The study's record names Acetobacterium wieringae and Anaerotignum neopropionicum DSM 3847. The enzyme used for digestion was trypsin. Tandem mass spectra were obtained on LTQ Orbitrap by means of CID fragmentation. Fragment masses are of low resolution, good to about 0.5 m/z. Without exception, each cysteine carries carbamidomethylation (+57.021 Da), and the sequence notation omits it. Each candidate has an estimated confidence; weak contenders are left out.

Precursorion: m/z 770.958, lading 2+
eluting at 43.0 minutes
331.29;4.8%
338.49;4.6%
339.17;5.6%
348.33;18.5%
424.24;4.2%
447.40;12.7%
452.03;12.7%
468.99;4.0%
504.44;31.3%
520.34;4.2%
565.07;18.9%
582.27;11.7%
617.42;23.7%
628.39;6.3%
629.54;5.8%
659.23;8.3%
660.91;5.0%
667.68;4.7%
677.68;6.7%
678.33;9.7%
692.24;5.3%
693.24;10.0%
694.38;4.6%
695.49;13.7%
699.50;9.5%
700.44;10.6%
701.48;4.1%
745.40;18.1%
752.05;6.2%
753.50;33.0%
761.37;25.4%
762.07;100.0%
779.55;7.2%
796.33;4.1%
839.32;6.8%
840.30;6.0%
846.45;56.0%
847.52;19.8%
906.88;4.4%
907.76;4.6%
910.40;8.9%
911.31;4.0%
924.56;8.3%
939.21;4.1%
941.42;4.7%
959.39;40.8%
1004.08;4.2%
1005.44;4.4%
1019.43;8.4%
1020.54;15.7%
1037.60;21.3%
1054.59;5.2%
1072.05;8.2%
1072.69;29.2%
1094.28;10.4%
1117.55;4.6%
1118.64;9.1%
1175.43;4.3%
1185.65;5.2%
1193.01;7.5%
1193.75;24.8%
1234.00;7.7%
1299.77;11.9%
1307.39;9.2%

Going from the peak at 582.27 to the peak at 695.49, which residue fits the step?
They sit 113.22 apart, and that matches leucine or isoleucine (L/I) (residue mass 113.08).

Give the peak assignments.
339.17	b3-NH3
348.33	y3
447.40	y4
504.44	y5
582.27	b5
617.42	y6
678.33	b6-NH3
695.49	b6
745.40	y7
762.07	precursor-H2O²⁺
779.55	b7-NH3
846.45	y8
847.52	y8 M+1
924.56	b8
959.39	y9
1020.54	b9-NH3
1037.60	b9
1054.59	y10-H2O
1072.69	y10
1185.65	y11
1193.75	b11
1299.77	y12

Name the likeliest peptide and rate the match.
QLNILLTQLGVNSK, 99%

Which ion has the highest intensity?
That peak, m/z 762.07, is precursor-H2O²⁺: the whole peptide after loss of water.

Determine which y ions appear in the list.
y3, y4, y5, y6, y7, y8, y9, y10, y11 and y12.